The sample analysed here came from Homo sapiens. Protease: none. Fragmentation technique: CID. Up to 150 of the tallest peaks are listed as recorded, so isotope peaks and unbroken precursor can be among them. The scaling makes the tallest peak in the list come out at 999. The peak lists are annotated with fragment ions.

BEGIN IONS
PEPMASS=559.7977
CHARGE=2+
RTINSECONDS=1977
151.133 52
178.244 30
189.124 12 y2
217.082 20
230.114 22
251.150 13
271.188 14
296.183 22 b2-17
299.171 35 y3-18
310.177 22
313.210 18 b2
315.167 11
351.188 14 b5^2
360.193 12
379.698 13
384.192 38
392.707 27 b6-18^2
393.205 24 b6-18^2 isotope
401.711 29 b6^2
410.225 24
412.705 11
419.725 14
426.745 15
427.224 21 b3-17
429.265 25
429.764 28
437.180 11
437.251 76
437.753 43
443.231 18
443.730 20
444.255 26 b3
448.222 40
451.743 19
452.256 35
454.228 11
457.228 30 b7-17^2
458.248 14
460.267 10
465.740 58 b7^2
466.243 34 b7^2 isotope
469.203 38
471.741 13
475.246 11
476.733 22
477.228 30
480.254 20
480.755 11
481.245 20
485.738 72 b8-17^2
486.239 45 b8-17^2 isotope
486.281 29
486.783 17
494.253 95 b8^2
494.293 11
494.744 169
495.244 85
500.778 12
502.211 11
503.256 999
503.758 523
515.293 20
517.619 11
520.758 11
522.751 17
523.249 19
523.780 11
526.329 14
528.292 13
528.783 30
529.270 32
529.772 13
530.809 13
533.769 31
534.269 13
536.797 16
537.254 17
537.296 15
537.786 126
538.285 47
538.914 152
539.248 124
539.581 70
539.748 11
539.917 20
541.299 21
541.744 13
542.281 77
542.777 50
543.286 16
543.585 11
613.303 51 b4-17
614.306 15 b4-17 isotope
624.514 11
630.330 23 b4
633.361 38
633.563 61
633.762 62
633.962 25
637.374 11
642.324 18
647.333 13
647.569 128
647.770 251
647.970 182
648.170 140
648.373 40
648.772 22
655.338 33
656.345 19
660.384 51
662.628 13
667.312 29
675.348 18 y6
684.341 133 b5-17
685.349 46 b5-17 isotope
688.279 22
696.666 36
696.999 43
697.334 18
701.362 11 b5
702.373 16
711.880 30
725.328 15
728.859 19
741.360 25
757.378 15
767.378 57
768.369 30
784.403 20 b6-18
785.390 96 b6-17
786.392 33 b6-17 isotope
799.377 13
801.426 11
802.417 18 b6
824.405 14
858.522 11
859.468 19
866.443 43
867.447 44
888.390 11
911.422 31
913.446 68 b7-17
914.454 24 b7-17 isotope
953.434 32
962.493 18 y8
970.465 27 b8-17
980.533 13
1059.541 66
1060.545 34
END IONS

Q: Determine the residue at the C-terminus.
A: Leucine or isoleucine (L/I).

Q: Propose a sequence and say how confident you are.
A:
#1 RRMWATQGL | 99%

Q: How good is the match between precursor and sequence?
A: The m/z calculates to 559.7980, so the error is -0.6 ppm.

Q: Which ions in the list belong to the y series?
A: y2, y6 and y8.

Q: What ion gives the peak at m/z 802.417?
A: m/z 802.417 is identified as b6, representing the first 6 residues (RRMWAT), charge 1+.

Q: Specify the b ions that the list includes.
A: b2, b3, b4, b5, b6, b7 and b8.